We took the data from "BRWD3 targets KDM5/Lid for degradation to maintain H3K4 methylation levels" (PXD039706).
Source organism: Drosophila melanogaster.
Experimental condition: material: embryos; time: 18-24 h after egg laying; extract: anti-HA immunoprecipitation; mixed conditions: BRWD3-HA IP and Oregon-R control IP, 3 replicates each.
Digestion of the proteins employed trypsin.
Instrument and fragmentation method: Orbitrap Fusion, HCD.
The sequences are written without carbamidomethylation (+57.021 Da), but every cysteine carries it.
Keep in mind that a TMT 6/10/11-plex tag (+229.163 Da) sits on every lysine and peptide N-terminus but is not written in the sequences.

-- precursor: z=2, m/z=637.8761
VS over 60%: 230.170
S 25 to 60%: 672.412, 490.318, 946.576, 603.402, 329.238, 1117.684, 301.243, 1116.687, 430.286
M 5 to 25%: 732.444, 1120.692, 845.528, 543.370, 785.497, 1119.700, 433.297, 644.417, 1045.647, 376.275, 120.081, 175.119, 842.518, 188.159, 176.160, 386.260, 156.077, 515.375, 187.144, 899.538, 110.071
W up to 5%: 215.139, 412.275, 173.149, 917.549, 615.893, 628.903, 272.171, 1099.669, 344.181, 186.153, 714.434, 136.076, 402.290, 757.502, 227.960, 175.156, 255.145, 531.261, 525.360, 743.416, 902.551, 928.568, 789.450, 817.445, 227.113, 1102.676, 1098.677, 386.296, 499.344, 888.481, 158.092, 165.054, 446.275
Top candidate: GIMGASAALVR 90%
Formula: C52[13C]4H100N15[15N]O15S
Mass error: -0.2 ppm
Explained intensity: 16%
Backbone bonds with an ion: 3 of 10
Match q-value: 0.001
From protein: Rhea, isoform B (rhea, Q9VSL8)
Organism: Drosophila melanogaster
Residues whose order the peaks leave open: G1-A7, L9-V10
Explained peaks:
cleaved tag: 230.170
y1: 175.119
a7: 789.450
b7: 817.445
b8: 888.481
y1-NH3: 158.092